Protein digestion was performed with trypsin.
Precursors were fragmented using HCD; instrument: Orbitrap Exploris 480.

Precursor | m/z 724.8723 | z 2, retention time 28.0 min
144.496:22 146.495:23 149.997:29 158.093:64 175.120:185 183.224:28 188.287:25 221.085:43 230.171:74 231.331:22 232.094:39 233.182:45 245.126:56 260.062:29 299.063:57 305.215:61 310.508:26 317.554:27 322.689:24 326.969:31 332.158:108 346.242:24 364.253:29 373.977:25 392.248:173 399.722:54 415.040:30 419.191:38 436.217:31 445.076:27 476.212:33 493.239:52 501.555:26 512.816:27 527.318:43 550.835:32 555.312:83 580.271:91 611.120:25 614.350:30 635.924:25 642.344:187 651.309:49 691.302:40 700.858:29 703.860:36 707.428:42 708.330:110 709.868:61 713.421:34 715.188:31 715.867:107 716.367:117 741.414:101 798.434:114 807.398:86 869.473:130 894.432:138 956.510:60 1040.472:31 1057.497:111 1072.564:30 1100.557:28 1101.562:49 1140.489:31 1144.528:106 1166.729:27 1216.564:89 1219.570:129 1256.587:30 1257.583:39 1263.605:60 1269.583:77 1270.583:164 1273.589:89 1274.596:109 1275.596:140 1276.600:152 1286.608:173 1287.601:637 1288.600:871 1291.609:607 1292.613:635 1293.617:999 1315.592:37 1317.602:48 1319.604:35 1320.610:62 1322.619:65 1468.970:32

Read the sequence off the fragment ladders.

Precursor: m/z 724.8723; charge: 2+; neutral mass: 1447.730 Da.

Here is the y series, read from the C-terminus and starting from water plus a proton (19.018):
y1 175.120: +156.102 = R
y ion 436.217: +261.097 = a gap (could be F + N, or M(+15.99) + N, in either order)
y ion 493.239: +57.022 = G
y ion 580.271: +87.032 = S
y ion 651.309: +71.038 = A
y ion 708.330: +57.021 = G
y ion 807.398: +99.068 = V
y ion 894.432: +87.034 = S
y ion 1057.497: +163.065 = Y
MH+ exceeds the last y ion by 391.24, corresponding to S with the terminal +304.21

b series, N-terminal end first, starting from the mass of a proton (1.007):
b1 392.248: +391.241 = S with the terminal +304.21
b2 555.312: +163.064 = Y
b3 642.344: +87.032 = S
b4 741.414: +99.070 = V
b5 798.434: +57.020 = G
b6 869.473: +71.039 = A
b7 956.510: +87.037 = S
b9 1100.557: +144.047 = a gap (could be G + S, in either order)
Step from the last b ion to MH+ less water: 330.17 = residues left unassigned

The complement of y 436.217 lies 87.03 from b 1100.557: S
The complement of y 175.120 lies 174.07 from b 1100.557: maybe S + S

Combined: (tmtpro)-SYSVGASGS{174.07}R. These steps give only the mass of each gap.

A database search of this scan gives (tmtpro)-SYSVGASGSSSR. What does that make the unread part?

174.07 Da is SS, whose residues add up to 174.064.
Peptide mass: 1447.723 Da (calculated).

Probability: 99%
What each peak is: 158.093 (y1-17), 175.120 (y1), 232.094 (internal SGS), 245.126 (y2-17), 305.215 (whole tag), 332.158 (y3-17), 364.253 (a1), 392.248 (b1), 419.191 (y4-17), 436.217 (y4), 476.212 (y5-17), 493.239 (y5), 527.318 (a2), 555.312 (b2), 580.271 (y6), 614.350 (a3), 642.344 (b3), 651.309 (y7), 691.302 (y8-17), 708.330 (y8), 713.421 (a4), 715.867 (parent-18(2+)), 716.367 (parent-18(2+)+i), 741.414 (b4), 798.434 (b5), 807.398 (y9), 869.473 (b6), 894.432 (y10), 956.510 (b7), 1040.472 (y11-17), 1057.497 (y11), 1072.564 (a9), 1100.557 (b9)